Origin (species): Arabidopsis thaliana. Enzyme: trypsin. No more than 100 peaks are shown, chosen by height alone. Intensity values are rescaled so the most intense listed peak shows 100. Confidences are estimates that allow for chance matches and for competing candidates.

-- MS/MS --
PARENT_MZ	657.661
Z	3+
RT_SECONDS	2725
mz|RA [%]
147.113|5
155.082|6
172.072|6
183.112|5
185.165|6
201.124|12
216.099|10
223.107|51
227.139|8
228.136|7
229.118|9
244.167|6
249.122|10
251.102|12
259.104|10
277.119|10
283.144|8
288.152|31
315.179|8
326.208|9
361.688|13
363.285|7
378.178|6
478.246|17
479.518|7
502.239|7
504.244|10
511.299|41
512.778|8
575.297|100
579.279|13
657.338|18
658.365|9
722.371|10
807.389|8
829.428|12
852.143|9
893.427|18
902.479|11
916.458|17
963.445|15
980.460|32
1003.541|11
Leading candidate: SYTNLLDLASGNFPVM[Oxidation]GR
Estimated probability: 90%
Mods: oxidation on M16
Protein: Probable alpha,alpha-trehalose-phosphate synthase [UDP-forming] 7 (TPS7, Q9LMI0)
Location: 5-22
Residues the ladder does not order: S1-Y2, T3-L5, L6-D7, L8-A9, G11-N12, V15-R18
Assignments: [(478.246, "y4"), (575.297, "y5"), (288.152, "y5^2+"), (722.371, "y6"), (361.688, "y6^2+"), (893.427, "y8"), (980.460, "y9"), (251.102, "b2"), (579.279, "b5"), (807.389, "b7"), (315.179, "y3-CH4SO"), (511.299, "y5-CH4SO"), (658.365, "y6-CH4SO"), (829.428, "y8-CH4SO"), (916.458, "y9-CH4SO"), (963.445, "y9-NH3"), (223.107, "a2"), (172.072, "int(GN)"), (201.124, "int(LD-CO)"), (216.099, "int(TN)"), (228.136, "int(NL)"), (229.118, "int(LD)"), (259.104, "int(SGN)")]